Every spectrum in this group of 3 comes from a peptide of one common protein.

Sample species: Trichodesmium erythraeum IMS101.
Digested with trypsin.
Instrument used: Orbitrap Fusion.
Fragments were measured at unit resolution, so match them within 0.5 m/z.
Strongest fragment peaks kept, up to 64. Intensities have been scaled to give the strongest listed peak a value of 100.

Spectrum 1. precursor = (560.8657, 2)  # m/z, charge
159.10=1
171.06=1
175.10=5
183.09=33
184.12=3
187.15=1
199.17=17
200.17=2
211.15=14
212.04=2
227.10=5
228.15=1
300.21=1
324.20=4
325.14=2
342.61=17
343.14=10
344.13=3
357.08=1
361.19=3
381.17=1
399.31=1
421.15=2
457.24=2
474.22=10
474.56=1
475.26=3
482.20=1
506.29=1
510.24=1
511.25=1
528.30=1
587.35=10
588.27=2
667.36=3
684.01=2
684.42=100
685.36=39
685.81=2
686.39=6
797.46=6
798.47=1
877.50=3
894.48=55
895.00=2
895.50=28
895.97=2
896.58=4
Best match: LLPLPILWR
Probability correct: 0.99
Assignments: 159.10 = W immonium | 175.10 = y1 | 199.17 = a2 | 227.10 = b2 | 324.20 = b3 | 342.61 = y5++ | 343.14 = y2-H2O | 361.19 = y2 | 474.22 = y3 | 587.35 = y4 | 588.27 = y4 isotope | 667.36 = y5-NH3 | 684.42 = y5 | 685.36 = y5 isotope | 797.46 = y6 | 798.47 = y6 isotope | 877.50 = y7-NH3 | 894.48 = y7

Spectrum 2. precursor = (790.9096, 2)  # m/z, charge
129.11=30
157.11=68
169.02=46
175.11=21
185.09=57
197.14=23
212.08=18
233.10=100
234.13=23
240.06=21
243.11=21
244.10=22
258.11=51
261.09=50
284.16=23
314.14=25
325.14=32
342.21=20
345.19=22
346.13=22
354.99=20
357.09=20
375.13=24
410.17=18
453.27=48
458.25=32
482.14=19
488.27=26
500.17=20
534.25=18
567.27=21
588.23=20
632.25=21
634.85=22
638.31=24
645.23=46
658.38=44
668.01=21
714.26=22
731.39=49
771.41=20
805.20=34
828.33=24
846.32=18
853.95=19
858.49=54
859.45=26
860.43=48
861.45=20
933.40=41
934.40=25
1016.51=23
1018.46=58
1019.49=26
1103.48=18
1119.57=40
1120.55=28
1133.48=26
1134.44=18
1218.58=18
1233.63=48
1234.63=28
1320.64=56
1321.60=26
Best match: M(ox)LSNTC(cam)SLSILVAR
Probability correct: 0.99
Assignments: 157.11 = y1-H2O | 175.11 = y1 | 233.10 = a2 | 243.11 = b2-H2O | 244.10 = b2-NH3 | 261.09 = b2 | 345.19 = y3 | 458.25 = y4 | 658.38 = y6 | 771.41 = y7 | 858.49 = y8 | 859.45 = y8 isotope | 1018.46 = y9 | 1019.49 = y9 isotope | 1119.57 = y10 | 1120.55 = y10 isotope | 1218.58 = b11-H2O | 1233.63 = y11 | 1234.63 = y11 isotope | 1320.64 = y12 | 1321.60 = y12 isotope

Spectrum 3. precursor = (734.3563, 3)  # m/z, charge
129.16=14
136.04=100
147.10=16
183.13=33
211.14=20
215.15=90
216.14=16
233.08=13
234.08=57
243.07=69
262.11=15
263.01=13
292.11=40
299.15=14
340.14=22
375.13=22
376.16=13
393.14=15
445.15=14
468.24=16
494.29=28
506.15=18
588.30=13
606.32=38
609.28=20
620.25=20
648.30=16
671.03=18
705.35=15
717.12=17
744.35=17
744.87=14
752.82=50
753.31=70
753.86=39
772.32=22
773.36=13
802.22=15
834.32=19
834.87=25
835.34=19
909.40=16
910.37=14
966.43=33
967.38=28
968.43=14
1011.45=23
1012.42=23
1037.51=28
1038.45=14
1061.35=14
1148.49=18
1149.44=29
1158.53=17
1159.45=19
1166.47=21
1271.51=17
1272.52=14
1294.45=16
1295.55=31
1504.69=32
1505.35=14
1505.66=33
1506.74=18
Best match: IEAGYYPLEQAGHYDFISK
Probability correct: 0.99
Assignments: 136.04 = Y immonium | 147.10 = y1 | 215.15 = a2 | 234.08 = y2 | 243.07 = b2 | 494.29 = y4 | 609.28 = y5 | 648.30 = y11++ | 753.31 = y13++ | 772.32 = y6 | 773.36 = y6 isotope | 834.87 = y14++ | 909.40 = y7 | 966.43 = y8 | 1037.51 = y9 | 1038.45 = y9 isotope | 1148.49 = y10-NH3 | 1294.45 = y11 | 1504.69 = y13

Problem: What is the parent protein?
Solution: Glycosyl transferase, family 2 (Tery_2525, Q111U4).

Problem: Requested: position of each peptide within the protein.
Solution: MLSNTCSLSILVAR (1-14), LLPLPILWR (209-217), IEAGYYPLEQAGHYDFISK (293-311).

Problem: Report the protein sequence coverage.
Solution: The protein has 314 residues and they cover 42 of them (13%).